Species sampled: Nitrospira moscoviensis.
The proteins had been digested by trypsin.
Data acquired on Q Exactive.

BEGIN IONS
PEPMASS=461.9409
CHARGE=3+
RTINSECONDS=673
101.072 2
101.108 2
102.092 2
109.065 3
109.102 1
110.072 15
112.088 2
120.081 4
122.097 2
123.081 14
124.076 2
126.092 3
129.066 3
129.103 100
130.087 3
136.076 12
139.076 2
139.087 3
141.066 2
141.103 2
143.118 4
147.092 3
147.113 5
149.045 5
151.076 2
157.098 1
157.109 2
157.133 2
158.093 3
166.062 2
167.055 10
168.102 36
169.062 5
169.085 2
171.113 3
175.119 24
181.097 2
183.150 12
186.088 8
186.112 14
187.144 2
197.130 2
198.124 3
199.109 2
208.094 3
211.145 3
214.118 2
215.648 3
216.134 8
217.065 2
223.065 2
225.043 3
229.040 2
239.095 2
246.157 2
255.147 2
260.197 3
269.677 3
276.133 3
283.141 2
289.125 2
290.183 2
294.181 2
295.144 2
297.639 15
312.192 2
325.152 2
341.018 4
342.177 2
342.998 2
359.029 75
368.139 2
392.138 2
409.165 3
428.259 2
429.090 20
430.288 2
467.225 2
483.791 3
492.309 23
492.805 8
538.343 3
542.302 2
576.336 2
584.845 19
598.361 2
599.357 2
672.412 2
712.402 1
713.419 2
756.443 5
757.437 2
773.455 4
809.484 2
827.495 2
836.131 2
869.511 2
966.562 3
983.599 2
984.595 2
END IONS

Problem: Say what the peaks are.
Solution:
imm. Q	101.072
imm. K	101.108
imm. R-NH3	112.088
y1-H2O	157.109
y1-NH3	158.093
y1	175.119
b2-H2O	198.124
b2-NH3	199.109
y3 2+	215.648
b2	216.134
b3-H2O	255.147
y3	430.288
y8-NH3 2+	483.791
y8 2+	492.309
y4-NH3	542.302
y10-NH3 2+	576.336
y10 2+	584.845
y5	672.412
b7	712.402
y6-NH3	756.443
y6	773.455
y7-NH3	869.511
y8-NH3	966.562
y8	983.599
y8 M+1	984.595

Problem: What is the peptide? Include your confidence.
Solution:
1. SKGQPITLEVRR: 99%

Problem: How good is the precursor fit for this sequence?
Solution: Expected m/z 461.9404; deviation +1.1 ppm.